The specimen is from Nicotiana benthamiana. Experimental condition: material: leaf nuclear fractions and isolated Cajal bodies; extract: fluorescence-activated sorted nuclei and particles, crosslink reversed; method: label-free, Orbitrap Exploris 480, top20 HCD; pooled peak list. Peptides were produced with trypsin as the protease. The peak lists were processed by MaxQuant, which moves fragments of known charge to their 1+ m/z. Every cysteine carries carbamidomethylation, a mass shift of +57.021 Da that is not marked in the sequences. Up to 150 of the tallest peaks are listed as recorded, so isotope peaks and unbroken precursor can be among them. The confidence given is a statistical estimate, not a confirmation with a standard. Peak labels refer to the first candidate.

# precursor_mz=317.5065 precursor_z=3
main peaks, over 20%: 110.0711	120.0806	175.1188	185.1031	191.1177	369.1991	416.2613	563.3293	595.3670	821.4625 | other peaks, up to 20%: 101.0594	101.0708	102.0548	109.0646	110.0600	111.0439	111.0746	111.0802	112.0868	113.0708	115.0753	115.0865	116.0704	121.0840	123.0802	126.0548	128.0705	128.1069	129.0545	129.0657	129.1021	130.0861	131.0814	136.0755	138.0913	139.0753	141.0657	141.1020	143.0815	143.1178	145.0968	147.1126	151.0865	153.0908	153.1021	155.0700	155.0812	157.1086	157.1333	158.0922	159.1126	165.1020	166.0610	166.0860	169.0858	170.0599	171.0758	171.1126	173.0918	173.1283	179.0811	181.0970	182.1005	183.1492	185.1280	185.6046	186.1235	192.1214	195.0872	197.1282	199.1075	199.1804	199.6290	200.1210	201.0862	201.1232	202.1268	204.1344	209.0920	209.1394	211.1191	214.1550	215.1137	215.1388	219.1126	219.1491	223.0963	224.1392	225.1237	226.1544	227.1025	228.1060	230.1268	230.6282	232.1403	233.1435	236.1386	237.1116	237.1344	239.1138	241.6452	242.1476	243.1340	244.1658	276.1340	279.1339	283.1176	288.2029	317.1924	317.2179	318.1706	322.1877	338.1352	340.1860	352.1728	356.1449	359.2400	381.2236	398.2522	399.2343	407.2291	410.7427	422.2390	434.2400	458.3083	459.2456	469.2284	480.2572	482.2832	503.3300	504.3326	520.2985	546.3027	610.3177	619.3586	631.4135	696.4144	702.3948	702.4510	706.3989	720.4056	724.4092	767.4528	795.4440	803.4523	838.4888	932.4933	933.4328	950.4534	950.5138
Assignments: 175.1188 is y_1 +R, 232.1403 is y_2 +G, 369.1991 is y_3 +H, 185.1031 is y_3 2+, 482.2832 is y_4 +I, 241.6452 is y_4 2+, 595.3670 is y_5 +L, 724.4092 is y_6 +E, 795.4440 is y_7 +A, 227.1025 is b_2 +(+26)-EA, 356.1449 is b_3 +E, 469.2284 is b_4 +L, 157.1086 is y_1-H2O, 158.0922 is y_1-NH3, 215.1137 is y_2-NH3, 352.1728 is y_3-NH3, 706.3989 is y_6-H2O, 209.0920 is b_2-H2O, 338.1352 is b_3-H2O, 128.0705 is a_1, 199.1075 is a_2, 102.0548 is immonium E, 110.0711 is immonium H, 112.0868 is immonium R-NH3, 111.0746 is immonium H M+1, 185.6046 is y_3 2+ M+1, 228.1060 is b_2 M+1, 233.1435 is y_2 M+1, 242.1476 is y_4 2+ M+1
Peptide candidates:
#1 (+26)-EAELIHGR (highly likely)
Modifications: an acetaldehyde adduct on the N-terminus | Precursor error: -0.5 ppm | Bonds covered: 7 of 7 | Precursor neutral mass: 949.498 Da